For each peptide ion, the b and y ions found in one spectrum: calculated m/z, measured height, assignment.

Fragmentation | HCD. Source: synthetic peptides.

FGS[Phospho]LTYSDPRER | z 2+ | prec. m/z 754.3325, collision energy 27
175.119	6	y1
304.162	2	y2
460.263	1	y3
461.723	5	y7 2+
512.246	10	y8 2+
557.315	100	y4
568.788	16	y9 2+
652.288	6	y10 2+
672.342	4	y5
759.374	5	y6
922.438	5	y7
951.350	13	b8
1023.485	3	y8
1333.546	2	b11

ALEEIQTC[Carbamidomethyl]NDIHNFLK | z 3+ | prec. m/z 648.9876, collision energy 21
147.113	3	y1
185.128	47	b2
260.197	1	y2
314.171	11	b3
386.229	2	y6 2+
407.265	1	y3
443.214	14	b4
500.764	2	y8 2+
521.308	2	y4
556.298	7	b5
580.779	7	y9 2+
631.303	26	y10 2+
658.367	3	y5
684.356	2	b6
695.333	35	y11 2+
751.875	32	y12 2+
816.396	41	y13 2+
880.917	100	y14 2+
937.459	2	y15 2+
1000.521	1	y8
1160.552	1	y9
1261.599	2	y10

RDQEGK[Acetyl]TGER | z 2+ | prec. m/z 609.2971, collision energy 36
175.119	100	y1
272.135	57	b2
361.183	8	y3
400.194	9	b3
529.237	16	b4
586.258	13	b5
689.358	51	y6
756.363	29	b6
818.400	9	y7
857.411	16	b7
914.433	14	b8
946.459	38	y8
1043.475	57	b9
1061.486	44	y9

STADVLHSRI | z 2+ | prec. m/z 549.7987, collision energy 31
189.087	41	b2
260.124	4	b3
288.203	5	y2
313.193	9	y5 2+
362.727	13	y6 2+
375.151	43	b4
375.235	38	y3
420.240	14	y7 2+
455.759	38	y8 2+
474.219	15	b5
484.251	11	b9 2+
506.283	17	y9 2+
512.294	100	y4
587.304	3	b6
625.378	100	y5
724.446	43	y6
811.394	2	b8
839.473	68	y7
910.510	74	y8
1011.558	2	y9

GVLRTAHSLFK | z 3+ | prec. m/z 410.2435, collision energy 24
147.113	26	y1
157.097	8	b2
294.181	11	y2
316.182	15	y5 2+
368.217	29	b7 2+
407.265	4	y3
411.733	30	b8 2+
468.275	25	b9 2+
480.275	8	y8 2+
494.297	40	y4
536.817	100	y9 2+
541.809	21	b10 2+
586.351	3	y10 2+
598.367	20	b6
631.356	7	y5

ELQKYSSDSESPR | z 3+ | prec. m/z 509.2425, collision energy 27
136.589	2	y2 2+
175.119	8	y1
180.106	3	y3 2+
243.134	9	b2
272.172	24	y2
288.143	14	y5 2+
345.656	4	y6 2+
359.204	100	y3
389.172	3	y7 2+
432.688	2	y8 2+
488.246	67	y4
499.287	1	b4
514.220	3	y9 2+
575.278	97	y5
578.267	47	y10 2+
642.297	25	y11 2+
662.351	2	b5
690.305	44	y6
698.839	6	y12 2+
749.383	2	b6
777.337	26	y7
836.415	1	b7
864.369	13	y8
951.442	4	b8
1027.433	11	y9

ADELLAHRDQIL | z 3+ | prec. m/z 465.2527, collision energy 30
132.102	26	y1
187.071	63	b2
245.186	9	y2
316.114	18	b3
391.219	26	y6 2+
426.738	29	y7 2+
483.280	32	y8 2+
511.257	9	b9 2+
539.822	26	y9 2+
575.286	53	b10 2+
604.343	47	y10 2+
644.373	19	y5
661.857	100	y11 2+
781.432	53	y6
852.469	80	y7
965.553	39	y8
1078.637	11	y9

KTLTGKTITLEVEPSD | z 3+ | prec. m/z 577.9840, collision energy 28
134.045	28	y1
221.077	16	y2
230.150	2	b2
318.130	100	y3
343.234	3	b3
444.282	4	b4
447.172	2	y4
472.792	2	b9 2+
501.303	2	b5
529.334	4	b10 2+
593.856	26	b11 2+
629.398	11	b6
643.390	34	b12 2+
707.911	73	b13 2+
730.446	2	b7
756.438	6	b14 2+
799.954	7	b15 2+
843.530	3	b8
944.578	2	b9
1057.662	2	b10
1186.704	4	b11
1285.773	2	b12
1414.815	1	b13

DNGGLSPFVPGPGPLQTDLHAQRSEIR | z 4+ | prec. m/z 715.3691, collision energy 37
175.119	19	y1
230.077	10	b2
287.099	5	b3
288.203	38	y2
344.120	10	b4
417.246	1	y3
430.241	2	y7 2+
457.204	3	b5
498.770	3	y8 2+
504.278	5	y4
544.236	7	b6
555.312	48	y9 2+
574.308	6	y15 3+
606.659	31	y16 3+
612.826	6	y10 2+
625.666	7	y17 3+
641.289	2	b7
658.017	14	y18 3+
663.350	21	y11 2+
691.040	1	y19 3+
727.379	27	y12 2+
783.921	17	y13 2+
788.357	6	b8
832.447	35	y14 2+
860.958	45	y15 2+
887.426	2	b9
909.484	29	y16 2+
937.995	33	y17 2+
986.522	100	y18 2+
996.533	1	y8
1036.056	2	y19 2+
1109.617	16	y9
1158.116	1	y21 2+

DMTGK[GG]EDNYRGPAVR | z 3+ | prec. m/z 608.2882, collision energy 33
175.119	11	y1
247.075	17	b2
348.122	4	b3
409.735	2	y7 2+
442.277	2	y4
466.757	23	y8 2+
499.299	7	y5
524.270	14	y9 2+
588.791	39	y10 2+
709.860	29	y11 2+
738.371	94	y12 2+
788.895	100	y13 2+
854.415	1	y14 2+
932.506	1	y8

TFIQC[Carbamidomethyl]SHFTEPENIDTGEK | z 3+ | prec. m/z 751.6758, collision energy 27
249.123	46	b2
434.225	14	y4
501.741	38	y9 2+
549.251	12	y5
662.336	8	y6
776.378	12	y7
802.365	3	y14 2+
874.388	4	b7
882.381	23	y15 2+
905.421	3	y8
946.410	32	y16 2+
1002.474	40	y9
1002.952	100	y17 2+
1076.486	8	y18 2+
1131.516	3	y10
1232.564	9	y11
1251.546	12	b10
1379.633	3	y12

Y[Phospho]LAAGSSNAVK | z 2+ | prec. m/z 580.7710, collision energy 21
147.113	11	y1
246.181	4	y2
317.218	2	y3
357.121	66	b2
402.714	6	y9 2+
428.158	74	b3
431.261	2	y4
459.256	4	y10 2+
499.195	30	b4
518.293	8	y5
556.217	7	b5
605.325	11	y6
643.249	3	b6
662.347	90	y7
733.384	86	y8
804.421	100	y9
915.361	4	b9
917.505	1	y10
1014.429	7	b10

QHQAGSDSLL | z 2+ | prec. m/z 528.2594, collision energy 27
132.102	42	y1
245.186	23	y2
266.125	7	b2
305.141	2	b6 2+
332.218	1	y3
362.654	10	b7 2+
394.183	9	b3
406.170	40	b8 2+
462.712	7	b9 2+
465.220	6	b4
522.242	5	b5
609.274	5	b6
724.301	14	b7
811.333	100	b8
924.417	34	b9